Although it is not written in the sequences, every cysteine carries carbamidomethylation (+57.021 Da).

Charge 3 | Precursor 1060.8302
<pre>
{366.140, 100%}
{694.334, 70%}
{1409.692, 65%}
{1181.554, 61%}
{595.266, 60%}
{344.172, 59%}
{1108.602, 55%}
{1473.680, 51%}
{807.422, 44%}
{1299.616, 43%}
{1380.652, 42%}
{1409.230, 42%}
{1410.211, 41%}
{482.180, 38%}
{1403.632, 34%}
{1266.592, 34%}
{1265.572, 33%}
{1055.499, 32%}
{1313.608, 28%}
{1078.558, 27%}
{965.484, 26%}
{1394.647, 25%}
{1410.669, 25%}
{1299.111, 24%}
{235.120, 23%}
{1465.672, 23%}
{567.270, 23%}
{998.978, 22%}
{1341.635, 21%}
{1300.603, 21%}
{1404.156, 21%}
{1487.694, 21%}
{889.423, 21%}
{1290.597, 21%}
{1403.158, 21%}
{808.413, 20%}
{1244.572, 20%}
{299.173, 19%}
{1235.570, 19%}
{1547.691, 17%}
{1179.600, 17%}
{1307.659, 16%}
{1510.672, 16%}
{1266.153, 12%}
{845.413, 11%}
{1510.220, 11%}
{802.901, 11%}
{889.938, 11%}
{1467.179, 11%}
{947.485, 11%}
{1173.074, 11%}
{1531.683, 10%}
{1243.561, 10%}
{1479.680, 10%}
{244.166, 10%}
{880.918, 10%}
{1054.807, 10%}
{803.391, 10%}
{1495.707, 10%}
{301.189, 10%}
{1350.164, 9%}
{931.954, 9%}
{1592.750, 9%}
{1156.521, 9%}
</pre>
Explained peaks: 1156.521: y9 | 1350.164: y24++ | 1467.179: y26++ | 482.180: b4 | 595.266: b5 | 694.334: b6 | 807.422: b7 | 965.484: b9 | 1078.558: b10 | 1179.600: b11 | 1495.707: b14 | 845.413: b16++ | 880.918: b17++ | 1244.572: b24++ | 1394.647: b26++ | 1473.680: y12-H2O | 1531.683: y13-NH3 | 1341.635: y24-NH3++ | 1409.692: y25-H2O++ | 947.485: b9-H2O | 1235.570: b24-H2O++ | 567.270: a5 | 1054.807: prec-H2O+++
Suggested sequence: CSPHLVLSALTSDNHGATYAFSGTHYW[Dioxidation]R
Chance of being right: 0.80
Neutral mass: 3179.469 Da

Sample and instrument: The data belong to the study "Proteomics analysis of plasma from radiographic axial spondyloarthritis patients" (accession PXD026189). Taxon: Homo sapiens. Sample details: material: depleted plasma; time: baseline; treatment: none (pre-treatment); clinical group: axial spondyloarthritis, responder. Peptides were produced with trypsin as the protease. Run on Q Exactive HF.